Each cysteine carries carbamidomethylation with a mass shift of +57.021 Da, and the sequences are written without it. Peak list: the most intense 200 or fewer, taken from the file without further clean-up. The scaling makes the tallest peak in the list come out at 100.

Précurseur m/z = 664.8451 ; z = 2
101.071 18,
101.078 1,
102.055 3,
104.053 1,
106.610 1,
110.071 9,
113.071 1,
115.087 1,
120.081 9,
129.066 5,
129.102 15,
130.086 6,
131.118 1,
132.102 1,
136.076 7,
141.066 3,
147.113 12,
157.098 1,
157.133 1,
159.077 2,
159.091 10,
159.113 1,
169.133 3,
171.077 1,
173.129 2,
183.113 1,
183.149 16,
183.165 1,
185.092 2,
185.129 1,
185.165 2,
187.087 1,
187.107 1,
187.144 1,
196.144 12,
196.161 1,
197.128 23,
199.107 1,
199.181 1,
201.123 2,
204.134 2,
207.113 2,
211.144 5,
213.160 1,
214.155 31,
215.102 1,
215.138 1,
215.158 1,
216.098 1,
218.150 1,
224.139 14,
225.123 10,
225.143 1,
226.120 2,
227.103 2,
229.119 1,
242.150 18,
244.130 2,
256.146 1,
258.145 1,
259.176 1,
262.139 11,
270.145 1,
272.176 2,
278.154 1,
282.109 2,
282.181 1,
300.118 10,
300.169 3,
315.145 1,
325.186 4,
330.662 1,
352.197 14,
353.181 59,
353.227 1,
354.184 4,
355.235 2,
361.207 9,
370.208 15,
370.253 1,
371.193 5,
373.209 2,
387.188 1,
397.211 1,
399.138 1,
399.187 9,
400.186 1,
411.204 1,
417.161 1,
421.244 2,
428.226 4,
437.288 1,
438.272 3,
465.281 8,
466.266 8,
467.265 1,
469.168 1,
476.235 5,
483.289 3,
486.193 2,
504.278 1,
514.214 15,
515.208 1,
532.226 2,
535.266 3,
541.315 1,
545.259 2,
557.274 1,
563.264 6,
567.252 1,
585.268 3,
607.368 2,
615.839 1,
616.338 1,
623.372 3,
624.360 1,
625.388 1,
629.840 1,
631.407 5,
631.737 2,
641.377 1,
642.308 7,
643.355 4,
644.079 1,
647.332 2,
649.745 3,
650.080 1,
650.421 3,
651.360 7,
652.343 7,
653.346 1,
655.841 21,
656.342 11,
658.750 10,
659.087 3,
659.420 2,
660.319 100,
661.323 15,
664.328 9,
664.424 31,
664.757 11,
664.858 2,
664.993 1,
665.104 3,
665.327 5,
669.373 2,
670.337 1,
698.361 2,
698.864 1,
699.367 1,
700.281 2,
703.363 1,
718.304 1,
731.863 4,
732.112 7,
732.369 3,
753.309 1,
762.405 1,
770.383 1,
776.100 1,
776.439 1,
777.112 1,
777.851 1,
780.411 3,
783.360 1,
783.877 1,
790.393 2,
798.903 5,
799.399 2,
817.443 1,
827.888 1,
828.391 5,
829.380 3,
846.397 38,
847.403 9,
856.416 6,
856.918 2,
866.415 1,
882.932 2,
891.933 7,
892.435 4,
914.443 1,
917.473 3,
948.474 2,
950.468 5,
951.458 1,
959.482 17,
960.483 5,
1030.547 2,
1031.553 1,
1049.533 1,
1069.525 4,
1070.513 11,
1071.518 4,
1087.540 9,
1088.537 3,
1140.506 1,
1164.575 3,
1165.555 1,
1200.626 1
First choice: QLQLWPSDVDK - almost certain
Chemical formula: C60H93N15O19; Monoisotopic mass: 1327.6772 Da; Matched intensity: 63%; Bonds covered: 10 of 10; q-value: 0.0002; From protein: 2',3'-cyclic-nucleotide 3'-phosphodiesterase (CNP, P09543); Taxon: Homo sapiens; Precursor neutral mass: 1327.676 Da; Specificity: one end was not made by the enzyme
What each peak is:
y1+ +K 147.113
y2+ +D 262.139
y3+ +V 361.207
y4+ +D 476.235
y5+ +S 563.264
y6+ +P 660.319
y6++ 330.662
y7+ +W 846.397
y8+ +L 959.482
y9+ +Q 1087.540
y10+ +L 1200.626
b2+ +QL 242.150
b3+ +Q 370.208
b4+ +L 483.289
b5+ +W 669.373
y1-H2O+ 129.102
y1-NH3+ 130.086
y2-H2O+ 244.130
y5-H2O+ 545.259
y6-H2O+ 642.308
y7-H2O+ 828.391
y9-H2O+ 1069.525
y9-NH3+ 1070.513
y9-H2O++ 535.266
b2-H2O+ 224.139
b2-NH3+ 225.123
b3-H2O+ 352.197
b3-NH3+ 353.181
b4-H2O+ 465.281
b4-NH3+ 466.266
b5-H2O+ 651.360
b5-NH3+ 652.343
b8-H2O+ 950.468
b8-NH3+ 951.458
b9-H2O+ 1049.533
b10-H2O+ 1164.575
b10-NH3+ 1165.555
a1+ 101.071
a2+ 214.155
a5+ 641.377
precursor-H2O++ 655.841
internal PS-CO 157.098
internal PS 185.092
internal DV-CO 187.107
internal DV 215.102
internal LW-CO 272.176
internal PSD-H2O 282.109
internal PSD 300.118
internal LW 300.169
internal LQL 355.235
internal PSDV 399.187
internal SDVD 417.161
internal QLW 428.226
internal PSDVD 514.214
internal LQLW 541.315
immonium W 159.091
a2+ M+1 215.158
b2-H2O+ M+1 225.143
b3-NH3+ M+1 354.184
b4-NH3+ M+1 467.265
b5-NH3+ M+1 653.346
precursor-H2O++ M+1 656.342
y6+ M+1 661.323
y7+ M+1 847.403
y8+ M+1 960.483
y9-NH3+ M+1 1071.518
y9+ M+1 1088.537

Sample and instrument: Sample source (organism): Homo sapiens. Conditions of this sample: material: brain; extract: sarkosyl-insoluble fraction; method: label-free LC-MS/MS, Q Exactive Plus. Enzymatic digestion was performed using trypsin. Fragmentation type: HCD.